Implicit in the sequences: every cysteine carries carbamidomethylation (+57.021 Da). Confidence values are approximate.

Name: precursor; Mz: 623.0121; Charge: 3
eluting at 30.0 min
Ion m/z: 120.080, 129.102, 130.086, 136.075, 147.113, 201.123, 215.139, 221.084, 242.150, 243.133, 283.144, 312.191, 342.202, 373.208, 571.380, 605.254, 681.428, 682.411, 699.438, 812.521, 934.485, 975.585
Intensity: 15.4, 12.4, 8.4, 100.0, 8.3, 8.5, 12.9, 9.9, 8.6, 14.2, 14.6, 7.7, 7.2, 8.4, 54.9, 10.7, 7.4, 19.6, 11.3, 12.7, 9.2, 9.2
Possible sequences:
1) LEGSLATGYYIQPTLLK (0.90)
Mods: none
Precursor mass error: +0.3 ppm
Matched intensity: 82%
Backbone bonds with an ion: 6 of 16
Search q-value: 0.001
Observed mass: 1866.014 Da
Residues the ladder does not order: L1-E2, G3-Y9, P13-L16
Annotation: 136.075 Y immonium, 571.380 y5, 682.411 y6-NH3, 243.133 b2, 215.139 a2, 812.521 y7, 129.102 y1-H2O, 699.438 y6, 975.585 y8, 242.150 internal-IQ, 201.123 internal-SL, 373.208 internal-SLAT, 130.086 y1-NH3, 147.113 y1, 312.191 internal-PTL, 681.428 y6-H2O

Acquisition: Sample details: material: biological traces on historical clothing; extract: SDS-PAGE single band, trypsin digest. Protein cleavage by trypsin. Measured on Orbitrap Astral.